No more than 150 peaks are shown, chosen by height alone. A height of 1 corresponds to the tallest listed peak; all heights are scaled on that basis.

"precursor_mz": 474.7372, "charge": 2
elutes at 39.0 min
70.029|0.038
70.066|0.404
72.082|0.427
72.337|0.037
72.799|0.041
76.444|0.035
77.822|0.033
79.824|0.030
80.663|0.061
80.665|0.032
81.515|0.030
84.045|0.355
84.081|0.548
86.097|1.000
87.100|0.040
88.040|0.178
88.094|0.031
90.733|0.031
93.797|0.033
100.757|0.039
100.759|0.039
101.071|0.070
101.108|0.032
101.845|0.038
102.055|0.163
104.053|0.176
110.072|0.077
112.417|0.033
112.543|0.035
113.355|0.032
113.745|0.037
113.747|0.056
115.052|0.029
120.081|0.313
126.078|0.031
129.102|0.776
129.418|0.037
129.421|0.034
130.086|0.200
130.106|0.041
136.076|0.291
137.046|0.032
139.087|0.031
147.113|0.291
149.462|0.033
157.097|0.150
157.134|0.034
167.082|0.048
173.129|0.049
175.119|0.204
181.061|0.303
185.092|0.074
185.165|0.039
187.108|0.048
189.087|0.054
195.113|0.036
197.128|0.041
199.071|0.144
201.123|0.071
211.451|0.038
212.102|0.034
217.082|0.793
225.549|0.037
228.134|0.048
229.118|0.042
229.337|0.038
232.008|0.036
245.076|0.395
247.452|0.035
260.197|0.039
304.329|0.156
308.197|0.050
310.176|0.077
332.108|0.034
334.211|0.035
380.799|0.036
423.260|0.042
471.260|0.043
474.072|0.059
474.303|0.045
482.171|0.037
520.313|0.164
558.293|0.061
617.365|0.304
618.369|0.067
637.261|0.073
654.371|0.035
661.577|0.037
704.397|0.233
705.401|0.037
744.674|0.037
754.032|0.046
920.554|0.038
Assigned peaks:
| m/z | ion |
|---|---|
| 147.113 | y1 +K |
| 310.176 | y2 +Y |
| 423.260 | y3 +L |
| 520.313 | y4 +P |
| 617.365 | y5 +P |
| 704.397 | y6 +S |
| 245.076 | b2 +DE |
| 332.108 | b3 +S |
| 129.102 | y1-18 |
| 130.086 | y1-17 |
| 88.040 | a1 |
| 217.082 | a2 |
| 157.097 | internal-SP-28 |
| 167.082 | internal-SP-18 |
| 185.092 | internal-SP |
| 195.113 | internal-PP |
| 308.197 | internal-PPL |
| 471.260 | internal-PPLY |
| 70.066 | Imm-P |
| 84.045 | Imm-E-18 |
| 84.081 | Imm-K-17 |
| 86.097 | Imm-L/I |
| 101.108 | Imm-K |
| 102.055 | Imm-E |
| 136.076 | Imm-Y |
| 87.100 | Imm-L/I+i |
| 618.369 | y5+i |
| 705.401 | y6+i |
Best hit: DESPPLYK, 99%
PTMs: none; Elemental formula: C43H65N9O15; Mass error: -0.2 ppm; Matched intensity: 62%; Backbone bonds with an ion: 6 of 7; Order not shown by the fragments: D1-E2

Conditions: Digestion enzyme: trypsin. Acquisition was done on Q Exactive.